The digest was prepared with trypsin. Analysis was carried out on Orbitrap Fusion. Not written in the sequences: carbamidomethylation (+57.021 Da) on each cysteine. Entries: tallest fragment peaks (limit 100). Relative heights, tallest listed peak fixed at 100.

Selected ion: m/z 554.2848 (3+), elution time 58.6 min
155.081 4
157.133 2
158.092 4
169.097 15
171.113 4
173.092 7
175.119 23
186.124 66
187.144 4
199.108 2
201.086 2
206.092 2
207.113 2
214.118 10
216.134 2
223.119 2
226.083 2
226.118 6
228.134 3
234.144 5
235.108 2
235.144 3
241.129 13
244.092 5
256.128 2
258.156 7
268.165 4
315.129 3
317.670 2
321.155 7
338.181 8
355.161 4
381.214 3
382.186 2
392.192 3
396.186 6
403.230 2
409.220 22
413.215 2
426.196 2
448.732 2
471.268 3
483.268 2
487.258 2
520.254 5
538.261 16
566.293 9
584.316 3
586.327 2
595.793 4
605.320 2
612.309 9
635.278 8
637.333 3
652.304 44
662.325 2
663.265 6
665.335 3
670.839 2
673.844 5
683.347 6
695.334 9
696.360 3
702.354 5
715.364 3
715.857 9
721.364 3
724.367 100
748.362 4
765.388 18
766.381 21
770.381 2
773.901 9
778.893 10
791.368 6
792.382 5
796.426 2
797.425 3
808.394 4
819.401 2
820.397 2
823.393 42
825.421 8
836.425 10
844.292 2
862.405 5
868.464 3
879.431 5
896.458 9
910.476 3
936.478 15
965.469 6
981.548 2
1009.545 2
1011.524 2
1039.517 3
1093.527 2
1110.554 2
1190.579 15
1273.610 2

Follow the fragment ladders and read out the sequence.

The neutral mass of the precursor (m/z 554.2848, 3+) is 1659.833 Da.

y series, reading in from the C-terminus, initial value water plus a proton (19.018):
y1 175.119: +156.101 = R
y2 338.181: +163.062 = Y
y3 409.220: +71.039 = A
y4 538.261: +129.041 = E
y5 652.304: +114.043 = N
y6 765.388: +113.084 = L/I
y7 836.425: +71.037 = A
y8 965.469: +129.044 = E
y9 1093.527: +128.058 = Q
y10 1190.579: +97.052 = P
Spacing between the final y ion and MH+: 470.26 = a gap of unknown composition

b ladder, read from the N-terminal end, beginning with a proton (1.007):
b2 214.118: +213.111 = perhaps G + R, or N + V (order unknown)
b4 471.268: +257.150 = perhaps E + K, or R + T (order unknown)
b 825.421: +354.153 = a gap of unknown composition
b 896.458: +71.037 = A
b 1009.545: +113.087 = L/I

Putting the steps together: <gap 213.111><gap 257.150>PQEALNEAYR. This is not a full sequence. Any L could be I.

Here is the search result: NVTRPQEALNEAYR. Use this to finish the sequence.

The gap of 213.111 is NV, calculated 213.111.
The gap of 257.150 is TR, calculated 257.149.
The peptide's calculated mass is 1659.833 Da.

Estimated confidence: almost certain, 99%
Annotated peaks: y1-NH3 158.092, internal EA-CO 173.092, y1 175.119, a2 186.124, internal EA 201.086, internal AY-CO 207.113, b2 214.118, internal NE-H2O 226.083, internal PQ 226.118, internal LN 228.134, internal AY 235.108, internal NE 244.092, internal TR 258.156, internal NEA 315.129, y2-NH3 321.155, y2 338.181, internal PQE 355.161, y3-NH3 392.192, y3 409.220, b7++ 413.215, internal PQEA 426.196, b8++ 448.732, b4 471.268, internal TRPQ 483.268, y4-H2O 520.254, y4 538.261, y10++ 595.793, y5-NH3 635.278, y5 652.304, y11-NH3++ 665.335, y11++ 673.844, y12-H2O++ 715.364, y12-NH3++ 715.857, y12++ 724.367, y6-NH3 748.362, y6 765.388, y13++ 773.901, a7 797.425, b7-NH3 808.394, y7-NH3 819.401, y7-NH3 M+1 820.397, b7 825.421, y7 836.425, a8 868.464, b8-NH3 879.431, b8 896.458, y8 965.469, a9 981.548, b9 1009.545, y9 1093.527, y10 1190.579